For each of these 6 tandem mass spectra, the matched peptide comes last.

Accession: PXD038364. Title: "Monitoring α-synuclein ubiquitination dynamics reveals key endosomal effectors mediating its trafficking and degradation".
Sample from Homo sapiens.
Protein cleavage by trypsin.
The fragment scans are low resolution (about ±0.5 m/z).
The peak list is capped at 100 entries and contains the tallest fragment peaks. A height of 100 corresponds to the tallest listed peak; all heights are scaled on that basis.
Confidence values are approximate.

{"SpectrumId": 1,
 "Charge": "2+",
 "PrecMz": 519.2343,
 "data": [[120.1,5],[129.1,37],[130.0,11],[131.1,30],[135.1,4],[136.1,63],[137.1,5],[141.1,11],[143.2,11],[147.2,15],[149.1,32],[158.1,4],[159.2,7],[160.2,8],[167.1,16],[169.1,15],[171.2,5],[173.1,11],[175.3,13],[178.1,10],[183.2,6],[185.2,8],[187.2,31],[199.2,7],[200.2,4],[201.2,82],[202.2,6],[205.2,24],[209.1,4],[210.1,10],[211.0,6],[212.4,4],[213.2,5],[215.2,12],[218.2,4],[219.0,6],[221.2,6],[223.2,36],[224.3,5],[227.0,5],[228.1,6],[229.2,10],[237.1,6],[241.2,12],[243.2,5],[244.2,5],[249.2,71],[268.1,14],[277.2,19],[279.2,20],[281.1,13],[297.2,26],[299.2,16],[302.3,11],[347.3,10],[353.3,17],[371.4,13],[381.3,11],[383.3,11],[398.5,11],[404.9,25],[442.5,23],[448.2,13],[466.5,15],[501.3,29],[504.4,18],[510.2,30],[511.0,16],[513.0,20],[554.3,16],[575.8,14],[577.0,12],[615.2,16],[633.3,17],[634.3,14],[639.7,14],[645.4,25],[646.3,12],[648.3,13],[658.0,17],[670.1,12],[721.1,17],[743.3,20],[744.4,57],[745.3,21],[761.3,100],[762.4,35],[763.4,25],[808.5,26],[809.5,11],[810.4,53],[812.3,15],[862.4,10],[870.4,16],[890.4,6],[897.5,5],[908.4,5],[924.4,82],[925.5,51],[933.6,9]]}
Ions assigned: 147.2 is y1 +K, 504.4 is y3 +C[+125.0477]E, 633.3 is y4 +E, 761.3 is y5 +Q, 381.3 is y5++, 924.4 is y6 +Y, 277.2 is b2 +LY, 129.1 is y1-H2O, 249.2 is a2, 744.4 is b5-H2O or y5-NH3, 510.2 is prec-H2O++, 136.1 is Y immonium, 925.5 is y6 M+1
Proposed sequence: LYQEC[+125.0477]EK, 90%
Measured neutral mass: 1036.454 Da

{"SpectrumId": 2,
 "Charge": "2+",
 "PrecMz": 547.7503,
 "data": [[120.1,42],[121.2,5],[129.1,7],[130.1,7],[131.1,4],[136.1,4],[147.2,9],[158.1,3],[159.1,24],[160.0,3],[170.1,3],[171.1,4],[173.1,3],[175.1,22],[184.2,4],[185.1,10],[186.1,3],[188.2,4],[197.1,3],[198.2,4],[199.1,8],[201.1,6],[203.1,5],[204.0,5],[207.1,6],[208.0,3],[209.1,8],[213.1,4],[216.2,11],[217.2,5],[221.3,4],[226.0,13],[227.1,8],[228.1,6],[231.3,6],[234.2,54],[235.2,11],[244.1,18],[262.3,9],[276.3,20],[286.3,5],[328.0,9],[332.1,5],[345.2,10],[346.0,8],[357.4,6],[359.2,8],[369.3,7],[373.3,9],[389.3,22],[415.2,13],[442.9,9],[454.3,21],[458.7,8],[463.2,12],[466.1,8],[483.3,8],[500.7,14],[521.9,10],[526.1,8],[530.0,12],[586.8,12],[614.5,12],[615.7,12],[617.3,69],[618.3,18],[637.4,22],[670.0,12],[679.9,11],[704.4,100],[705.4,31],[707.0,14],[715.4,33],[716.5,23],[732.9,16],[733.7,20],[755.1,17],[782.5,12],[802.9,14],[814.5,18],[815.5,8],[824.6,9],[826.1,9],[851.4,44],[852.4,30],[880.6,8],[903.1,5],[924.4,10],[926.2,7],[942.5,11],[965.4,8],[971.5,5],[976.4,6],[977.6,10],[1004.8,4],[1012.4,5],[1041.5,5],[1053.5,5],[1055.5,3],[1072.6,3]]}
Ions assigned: 175.1 is y1 +R, 276.3 is y2 +T, 389.3 is y3 +L, 617.3 is y4 +C[+125.0477], 704.4 is y5 +S, 851.4 is y6 +F, 965.4 is y7 +N, 483.3 is y7++, 244.1 is b2 +EN, 158.1 is y1-NH3, 226.0 is b2-H2O, 373.3 is b3-H2O, 216.2 is a2, 120.1 is F immonium, 618.3 is y4 M+1, 705.4 is y5 M+1, 852.4 is y6 M+1
Proposed sequence: ENFSC[+125.0477]LTR, 90%
Measured neutral mass: 1093.486 Da

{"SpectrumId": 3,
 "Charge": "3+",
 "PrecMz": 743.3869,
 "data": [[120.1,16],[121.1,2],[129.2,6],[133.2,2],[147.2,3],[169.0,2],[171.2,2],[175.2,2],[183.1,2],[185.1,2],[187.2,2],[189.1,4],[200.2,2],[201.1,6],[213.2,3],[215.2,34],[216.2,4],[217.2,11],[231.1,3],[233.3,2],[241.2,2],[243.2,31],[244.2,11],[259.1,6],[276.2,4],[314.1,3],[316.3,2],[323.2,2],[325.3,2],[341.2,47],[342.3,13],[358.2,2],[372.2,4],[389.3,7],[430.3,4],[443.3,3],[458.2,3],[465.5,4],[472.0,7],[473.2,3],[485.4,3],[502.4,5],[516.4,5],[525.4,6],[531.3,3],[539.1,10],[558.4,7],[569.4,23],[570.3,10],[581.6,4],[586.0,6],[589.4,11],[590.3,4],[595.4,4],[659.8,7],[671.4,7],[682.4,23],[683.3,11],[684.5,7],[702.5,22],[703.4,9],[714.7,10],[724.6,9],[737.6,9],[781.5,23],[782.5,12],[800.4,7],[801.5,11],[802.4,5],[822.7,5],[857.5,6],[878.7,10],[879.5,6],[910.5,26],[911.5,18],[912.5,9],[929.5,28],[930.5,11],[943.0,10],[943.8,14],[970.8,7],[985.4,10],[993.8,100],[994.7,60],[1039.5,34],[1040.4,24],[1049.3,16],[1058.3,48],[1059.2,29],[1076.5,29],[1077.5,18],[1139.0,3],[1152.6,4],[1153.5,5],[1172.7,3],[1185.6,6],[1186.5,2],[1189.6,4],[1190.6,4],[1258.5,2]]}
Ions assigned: 147.2 is y1 +K, 276.2 is y2 +E, 389.3 is y3 +L, 502.4 is y4 +L, 589.4 is y5 +S, 702.5 is y6 +L, 801.5 is y7 +V, 1258.5 is y10 +C[+125.0477]ND, 878.7 is y14++, 943.0 is y15++ +E, 993.8 is y16++ +T, 1058.3 is y17++ +E, 243.2 is b2 +IE, 857.5 is b7, 714.7 is b11++, 259.1 is y2-NH3, 215.2 is a2, 316.3 is a3, 737.6 is prec-H2O+++, 590.3 is y5 M+1, 703.4 is y6 M+1, 802.4 is y7 M+1
Proposed sequence: IETELRDIC[+125.0477]NDVLSLLEK, 90%
Measured neutral mass: 2227.139 Da

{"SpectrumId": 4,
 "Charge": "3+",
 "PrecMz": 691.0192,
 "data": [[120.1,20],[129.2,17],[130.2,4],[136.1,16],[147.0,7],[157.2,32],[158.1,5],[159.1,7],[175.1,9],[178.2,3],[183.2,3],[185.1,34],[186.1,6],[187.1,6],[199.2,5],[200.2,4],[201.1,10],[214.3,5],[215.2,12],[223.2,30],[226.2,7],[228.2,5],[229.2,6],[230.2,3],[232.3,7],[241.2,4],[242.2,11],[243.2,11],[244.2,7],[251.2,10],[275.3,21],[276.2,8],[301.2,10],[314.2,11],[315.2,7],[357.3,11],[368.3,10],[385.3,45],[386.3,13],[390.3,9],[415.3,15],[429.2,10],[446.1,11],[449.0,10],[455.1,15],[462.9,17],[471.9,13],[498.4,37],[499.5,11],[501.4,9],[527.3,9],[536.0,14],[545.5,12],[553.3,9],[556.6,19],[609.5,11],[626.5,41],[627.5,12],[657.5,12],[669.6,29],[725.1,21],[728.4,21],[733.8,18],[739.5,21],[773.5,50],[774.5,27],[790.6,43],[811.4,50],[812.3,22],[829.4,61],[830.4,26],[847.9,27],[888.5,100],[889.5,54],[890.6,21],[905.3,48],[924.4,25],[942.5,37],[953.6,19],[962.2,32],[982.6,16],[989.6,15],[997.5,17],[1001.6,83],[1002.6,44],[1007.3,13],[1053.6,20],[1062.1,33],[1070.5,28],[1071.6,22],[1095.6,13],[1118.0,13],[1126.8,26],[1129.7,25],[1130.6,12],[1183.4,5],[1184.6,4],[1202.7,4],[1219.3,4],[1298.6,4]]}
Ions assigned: 175.1 is y1 +R, 385.3 is y3 +PI, 498.4 is y4 +L, 626.5 is y5 +Q, 773.5 is y6 +F, 888.5 is y7 +D, 1001.6 is y8 +L, 501.4 is y8++, 1129.7 is y9 +Q, 301.2 is b2 +YH, 429.2 is b3 +Q, 215.2 is b3++, 728.4 is b5 +C[+125.0477]A, 829.4 is b6 +T, 415.3 is b6++, 942.5 is b7 +I, 471.9 is b7++, 1070.5 is b8 +Q, 536.0 is b8++, 1298.6 is b10 +LD, 157.2 is y1-H2O, 368.3 is y3-NH3, 811.4 is b6-H2O, 924.4 is b7-H2O, 120.1 is F immonium, 136.1 is Y immonium, 386.3 is y3 M+1, 499.5 is y4 M+1, 627.5 is y5 M+1, 774.5 is y6 M+1, 830.4 is b6 M+1, 889.5 is y7 M+1, 1002.6 is y8 M+1, 1071.6 is b8 M+1, 1130.6 is y9 M+1
Proposed sequence: YHQC[+125.0477]ATIQLDFQLPIR, 90%
Measured neutral mass: 2070.036 Da

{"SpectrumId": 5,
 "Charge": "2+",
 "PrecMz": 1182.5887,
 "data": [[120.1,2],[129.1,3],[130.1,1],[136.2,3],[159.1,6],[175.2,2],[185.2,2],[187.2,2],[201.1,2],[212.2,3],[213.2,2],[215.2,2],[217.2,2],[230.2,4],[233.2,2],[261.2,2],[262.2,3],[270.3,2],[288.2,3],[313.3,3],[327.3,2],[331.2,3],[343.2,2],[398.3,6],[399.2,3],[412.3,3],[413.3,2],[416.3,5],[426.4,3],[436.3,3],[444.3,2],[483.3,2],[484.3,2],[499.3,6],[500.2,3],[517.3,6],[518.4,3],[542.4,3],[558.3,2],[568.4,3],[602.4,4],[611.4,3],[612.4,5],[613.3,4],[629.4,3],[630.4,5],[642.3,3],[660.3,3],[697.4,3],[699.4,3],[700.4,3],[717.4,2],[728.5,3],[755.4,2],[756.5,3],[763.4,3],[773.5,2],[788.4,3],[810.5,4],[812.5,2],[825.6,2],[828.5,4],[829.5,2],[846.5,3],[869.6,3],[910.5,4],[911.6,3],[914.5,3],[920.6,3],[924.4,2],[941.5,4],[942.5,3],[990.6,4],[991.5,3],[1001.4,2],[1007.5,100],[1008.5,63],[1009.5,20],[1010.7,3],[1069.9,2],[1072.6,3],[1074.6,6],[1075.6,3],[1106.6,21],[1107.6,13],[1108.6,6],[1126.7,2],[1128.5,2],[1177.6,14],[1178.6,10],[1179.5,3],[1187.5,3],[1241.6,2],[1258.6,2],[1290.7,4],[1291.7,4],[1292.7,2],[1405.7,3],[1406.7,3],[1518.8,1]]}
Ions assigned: 175.2 is y1 +R, 436.3 is y3 +NF, 763.4 is y5 +C[+125.0477]V, 910.5 is y6 +F, 1007.5 is y7 +P, 1106.6 is y8 +V, 1177.6 is y9 +A, 1290.7 is y10 +L, 1405.7 is y11 +D, 1518.8 is y12 +L, 288.2 is b2 +WT, 416.3 is b3 +Q, 630.4 is b5 +TL, 717.4 is b6 +S, 846.5 is b7 +E, 1074.6 is b9 +LD, 1258.6 is b11 +LA, 270.3 is b2-H2O, 398.3 is b3-H2O, 499.3 is b4-H2O, 612.4 is b5-H2O, 699.4 is b6-H2O, 700.4 is b6-NH3, 828.5 is b7-H2O, 941.5 is b8-H2O, 1241.6 is b11-NH3, 602.4 is a5, 120.1 is F immonium, 911.6 is y6 M+1, 1008.5 is y7 M+1, 1075.6 is b9 M+1, 1107.6 is y8 M+1, 1178.6 is y9 M+1, 1291.7 is y10 M+1, 1406.7 is y11 M+1
Proposed sequence: WTQTLSELDLAVPFC[+125.0477]VNFR, 90%
Measured neutral mass: 2363.163 Da

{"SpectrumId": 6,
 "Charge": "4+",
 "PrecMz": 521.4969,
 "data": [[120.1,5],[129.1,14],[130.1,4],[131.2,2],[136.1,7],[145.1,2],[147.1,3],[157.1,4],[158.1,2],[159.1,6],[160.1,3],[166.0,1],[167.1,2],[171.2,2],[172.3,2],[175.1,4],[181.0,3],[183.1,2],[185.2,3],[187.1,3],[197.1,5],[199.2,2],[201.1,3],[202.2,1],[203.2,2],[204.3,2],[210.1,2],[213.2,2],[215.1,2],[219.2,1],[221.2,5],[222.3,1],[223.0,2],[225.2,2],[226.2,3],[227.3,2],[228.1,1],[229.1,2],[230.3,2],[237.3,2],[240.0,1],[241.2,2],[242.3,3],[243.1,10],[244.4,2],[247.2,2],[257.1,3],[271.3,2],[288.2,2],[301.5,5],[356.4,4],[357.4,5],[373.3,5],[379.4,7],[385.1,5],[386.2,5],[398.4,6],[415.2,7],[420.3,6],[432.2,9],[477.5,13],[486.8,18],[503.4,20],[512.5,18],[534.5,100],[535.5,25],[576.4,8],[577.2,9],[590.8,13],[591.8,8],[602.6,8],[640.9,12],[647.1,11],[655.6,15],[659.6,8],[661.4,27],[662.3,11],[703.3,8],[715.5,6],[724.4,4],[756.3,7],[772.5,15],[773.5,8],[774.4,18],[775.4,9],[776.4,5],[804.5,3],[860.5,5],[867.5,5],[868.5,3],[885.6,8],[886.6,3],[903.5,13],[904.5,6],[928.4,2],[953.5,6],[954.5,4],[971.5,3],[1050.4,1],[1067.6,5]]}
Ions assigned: 147.1 is y1 +K, 204.3 is y2 +G, 432.2 is y3 +C[+125.0477], 503.4 is y4 +A, 661.4 is y6 +GT, 774.4 is y7 +L, 903.5 is y8 +E, 159.1 is b2 +TG, 953.5 is b9, 477.5 is b9++, 1067.6 is b10 +N, 534.5 is b10++, 590.8 is b11++ +I, 655.6 is b12++ +E, 129.1 is y1-H2O, 415.2 is y3-NH3, 230.3 is a3, 136.1 is Y immonium, 662.3 is y6 M+1, 775.4 is y7 M+1, 954.5 is b9 M+1
Proposed sequence: TGVHHYSGNNIELGTAC[+125.0477]GK, 90%
Measured neutral mass: 2081.958 Da